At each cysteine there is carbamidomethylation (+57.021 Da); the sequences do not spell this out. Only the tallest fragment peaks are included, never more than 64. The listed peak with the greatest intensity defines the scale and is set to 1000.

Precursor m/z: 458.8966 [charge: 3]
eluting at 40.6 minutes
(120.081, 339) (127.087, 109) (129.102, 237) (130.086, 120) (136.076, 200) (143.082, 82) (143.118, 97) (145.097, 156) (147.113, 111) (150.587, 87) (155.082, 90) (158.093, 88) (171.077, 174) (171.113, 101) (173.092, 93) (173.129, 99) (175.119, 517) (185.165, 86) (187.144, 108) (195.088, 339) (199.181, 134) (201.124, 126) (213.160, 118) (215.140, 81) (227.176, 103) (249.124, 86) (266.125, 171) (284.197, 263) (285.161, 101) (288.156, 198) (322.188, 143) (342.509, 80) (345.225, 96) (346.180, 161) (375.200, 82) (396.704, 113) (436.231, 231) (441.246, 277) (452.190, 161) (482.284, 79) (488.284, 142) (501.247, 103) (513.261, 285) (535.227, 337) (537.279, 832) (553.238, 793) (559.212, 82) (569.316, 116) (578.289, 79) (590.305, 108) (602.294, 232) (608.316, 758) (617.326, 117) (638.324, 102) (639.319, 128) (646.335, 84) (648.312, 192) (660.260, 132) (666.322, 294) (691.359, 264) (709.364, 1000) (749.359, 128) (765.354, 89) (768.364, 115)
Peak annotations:
immonium F	120.081
internal-AA	143.082
internal-TA-CO	145.097
internal-TA-H2O	155.082
y1-NH3	158.093
internal-TA	173.092
y1	175.119
internal-TL-CO	187.144
b2	195.088
internal-TL	215.140
b3	266.125
y2	322.188
y6-H2O(2+)	346.180
y3	436.231
b5	452.190
b6-H2O	535.227
y4	537.279
b6	553.238
y5-H2O	590.305
y5	608.316
a7	638.324
b7-H2O	648.312
b7	666.322
y6-H2O	691.359
y6	709.364
b8-H2O	749.359
Interpretation: GHAADTLTATNFR (99%)
Modifications: none; Molecular formula: C58H91N19O20; Precursor mass error: -0.6 ppm; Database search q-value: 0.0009; Source protein: Latent-transforming growth factor beta-binding protein 1 (LTBP1, Q14766); Measured neutral mass: 1373.668 Da; Order taken from the database: G1-H2, A4-D5

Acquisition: Source organism: Homo sapiens. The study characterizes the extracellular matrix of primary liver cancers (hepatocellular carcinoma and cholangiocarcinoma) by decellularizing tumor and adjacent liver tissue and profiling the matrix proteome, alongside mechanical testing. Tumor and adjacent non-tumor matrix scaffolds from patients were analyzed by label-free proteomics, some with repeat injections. Protease: trypsin. Tandem mass spectra were obtained on Orbitrap Fusion Lumos by means of HCD fragmentation.